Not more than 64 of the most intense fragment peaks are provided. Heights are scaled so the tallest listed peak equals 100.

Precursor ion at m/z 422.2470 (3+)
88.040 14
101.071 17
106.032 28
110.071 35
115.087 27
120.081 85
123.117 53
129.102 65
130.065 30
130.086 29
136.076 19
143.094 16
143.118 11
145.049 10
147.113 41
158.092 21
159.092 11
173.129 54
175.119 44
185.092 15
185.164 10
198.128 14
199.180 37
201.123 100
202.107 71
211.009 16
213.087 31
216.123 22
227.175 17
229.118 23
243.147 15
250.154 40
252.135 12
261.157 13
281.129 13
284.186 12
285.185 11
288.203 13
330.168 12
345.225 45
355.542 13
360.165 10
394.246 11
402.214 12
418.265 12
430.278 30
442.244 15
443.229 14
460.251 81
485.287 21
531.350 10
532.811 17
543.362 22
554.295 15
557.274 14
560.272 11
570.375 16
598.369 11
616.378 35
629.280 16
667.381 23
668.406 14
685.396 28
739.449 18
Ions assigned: 201.123 -> b2, 129.102 -> y1-H2O, 173.129 -> a2, 147.113 -> y1, 110.071 -> imm H, 130.086 -> y1-NH3, 739.449 -> y7, 532.811 -> y10++, 668.406 -> y6, 88.040 -> imm D, 355.542 -> y10+++, 418.265 -> y4, 531.350 -> y5
Top hit: LSPDIAHLASLK (almost certain)
Modified residues: none
Elemental formula: C57H97N15O17
Share of listed intensity explained: 26%
Bonds covered: 6 of 11
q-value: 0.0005
Protein's organism: Homo sapiens
Observed mass: 1263.719 Da
Order taken from the database: L1-S2, P3-I5, A9-L11

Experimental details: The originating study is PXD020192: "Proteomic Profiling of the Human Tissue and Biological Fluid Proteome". Sample: Homo sapiens. Recorded for this sample: material: frontal cortex; clinical group: normal. The digestion used trypsin. Fragment spectra were generated by HCD and measured on Q Exactive HF.